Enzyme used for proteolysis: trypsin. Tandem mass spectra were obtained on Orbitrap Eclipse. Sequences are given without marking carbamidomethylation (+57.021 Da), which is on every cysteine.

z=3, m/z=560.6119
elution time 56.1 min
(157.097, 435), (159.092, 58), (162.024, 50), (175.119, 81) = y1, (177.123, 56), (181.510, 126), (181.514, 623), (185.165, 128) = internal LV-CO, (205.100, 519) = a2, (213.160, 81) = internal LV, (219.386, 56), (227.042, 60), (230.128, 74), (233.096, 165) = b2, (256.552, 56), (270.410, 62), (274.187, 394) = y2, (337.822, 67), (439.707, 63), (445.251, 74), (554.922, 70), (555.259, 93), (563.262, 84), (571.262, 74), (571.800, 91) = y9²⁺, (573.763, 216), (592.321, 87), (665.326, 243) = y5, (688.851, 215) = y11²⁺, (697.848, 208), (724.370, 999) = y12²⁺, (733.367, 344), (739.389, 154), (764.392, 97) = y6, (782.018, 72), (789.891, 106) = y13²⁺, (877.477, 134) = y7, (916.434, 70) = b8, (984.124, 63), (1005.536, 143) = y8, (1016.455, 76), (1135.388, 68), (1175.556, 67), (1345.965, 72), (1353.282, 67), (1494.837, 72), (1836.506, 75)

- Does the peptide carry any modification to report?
  Modifications to report: none.

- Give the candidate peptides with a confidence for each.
  TMAFSHQLVEFDVR
P(correct): 99%

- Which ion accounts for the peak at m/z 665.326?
  The ion at m/z 665.326 is y5, corresponding to the last 5 residues (EFDVR), charge 1+.

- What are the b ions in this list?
  b2 and b8.

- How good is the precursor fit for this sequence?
  Compared with the calculated m/z (560.6119), the error amounts to +0.1 ppm.

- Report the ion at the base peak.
  m/z: 724.370 | Ion: y12²⁺ | Description: the last 12 residues (AFSHQLVEFDVR), charge 2+